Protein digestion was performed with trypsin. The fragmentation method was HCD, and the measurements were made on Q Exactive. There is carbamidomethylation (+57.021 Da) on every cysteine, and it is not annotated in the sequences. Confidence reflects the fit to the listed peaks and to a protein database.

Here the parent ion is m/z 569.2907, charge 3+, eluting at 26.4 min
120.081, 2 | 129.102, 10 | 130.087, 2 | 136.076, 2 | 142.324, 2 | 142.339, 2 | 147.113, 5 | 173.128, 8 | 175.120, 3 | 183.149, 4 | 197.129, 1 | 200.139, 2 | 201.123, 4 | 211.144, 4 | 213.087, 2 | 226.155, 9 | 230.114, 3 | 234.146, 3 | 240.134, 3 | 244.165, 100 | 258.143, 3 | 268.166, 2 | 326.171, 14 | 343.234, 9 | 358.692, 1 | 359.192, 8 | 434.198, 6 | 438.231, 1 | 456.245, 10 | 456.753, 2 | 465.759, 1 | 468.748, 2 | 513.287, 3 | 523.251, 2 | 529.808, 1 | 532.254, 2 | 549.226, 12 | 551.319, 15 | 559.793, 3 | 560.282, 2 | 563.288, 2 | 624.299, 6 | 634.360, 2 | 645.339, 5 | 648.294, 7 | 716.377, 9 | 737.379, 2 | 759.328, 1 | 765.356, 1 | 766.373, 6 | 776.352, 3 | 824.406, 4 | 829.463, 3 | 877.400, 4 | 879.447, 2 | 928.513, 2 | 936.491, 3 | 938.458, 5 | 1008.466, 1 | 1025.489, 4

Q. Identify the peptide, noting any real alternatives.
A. KTCAAIALTQVDSGDR
Estimated probability: 99%

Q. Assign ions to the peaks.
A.
mz,ion
549.226,y5
716.377,b7
648.294,y6
766.373,b15++
434.198,y4
645.339,b6
877.400,y8
175.120,y1
776.352,y7
829.463,b8
532.254,b5
563.288,precursor-H2O+++
456.753,b9-H2O++
358.692,b7++
759.328,y7-NH3
465.759,b9++
Likely co-fragmented peptide: LSNSLTFNDK (2+, m/z 569.79): y1 147.113, b2 201.123, y4 523.251, y5 624.299, y6 737.379, y8 938.458, y9 1025.489